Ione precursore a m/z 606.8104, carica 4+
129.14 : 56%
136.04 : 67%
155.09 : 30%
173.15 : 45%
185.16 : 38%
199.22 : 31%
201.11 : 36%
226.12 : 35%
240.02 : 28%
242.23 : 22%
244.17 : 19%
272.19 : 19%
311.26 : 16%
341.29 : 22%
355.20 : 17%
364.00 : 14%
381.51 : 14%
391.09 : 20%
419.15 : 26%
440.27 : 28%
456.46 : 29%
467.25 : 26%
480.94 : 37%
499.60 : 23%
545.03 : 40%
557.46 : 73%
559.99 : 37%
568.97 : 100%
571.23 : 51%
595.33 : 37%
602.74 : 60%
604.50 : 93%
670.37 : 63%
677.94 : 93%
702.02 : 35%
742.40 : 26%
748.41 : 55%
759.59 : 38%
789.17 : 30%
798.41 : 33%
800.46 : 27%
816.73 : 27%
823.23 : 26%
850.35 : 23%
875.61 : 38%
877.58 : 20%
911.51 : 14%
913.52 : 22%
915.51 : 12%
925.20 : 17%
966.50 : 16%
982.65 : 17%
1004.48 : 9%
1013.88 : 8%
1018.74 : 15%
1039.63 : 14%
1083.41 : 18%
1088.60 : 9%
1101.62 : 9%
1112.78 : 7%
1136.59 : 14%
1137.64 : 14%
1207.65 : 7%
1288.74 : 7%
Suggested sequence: QQSLVEKCDSVAPGALQVTEHGK
Chance of being right: 99%
Calculated monoisotopic mass: 2423.2115 Da | Share of listed intensity explained: 34% | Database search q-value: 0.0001 | From protein: Rho GTPase-activating protein 11A (Arhgap11a, Q80Y19) | Neutral mass: 2423.212 Da | Stretches of unproven order: Q1-V11, T19-E20, H21-K23
Peaks accounted for: 568.97 = y11++, 604.50 = y12++, 670.37 = y6, 129.14 = y1-H2O or b2++, 748.41 = b15-H2O++, 571.23 = y5, 559.99 = b10++ or y11-H2O++, 798.41 = y7, 456.46 = y8++, 440.27 = b4-NH3, 240.02 = b2-NH3, 341.29 = y3, 982.65 = y9, 911.51 = y8, 1136.59 = y11, 1039.63 = y10, 1207.65 = y12

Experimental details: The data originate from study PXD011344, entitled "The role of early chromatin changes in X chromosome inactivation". The sample derives from Mus musculus. Recorded for this sample: strain: TX1072 female embryonic stem cell line or derived clone; material: embryonic stem cell nuclear extract; extract: anti-FLAG immunoprecipitation, on-bead digest. Proteins were cut into peptides with trypsin. The mass spectrometer used was Orbitrap Fusion, with HCD as the fragmentation method. Expect fragment mass errors of up to 0.5 m/z.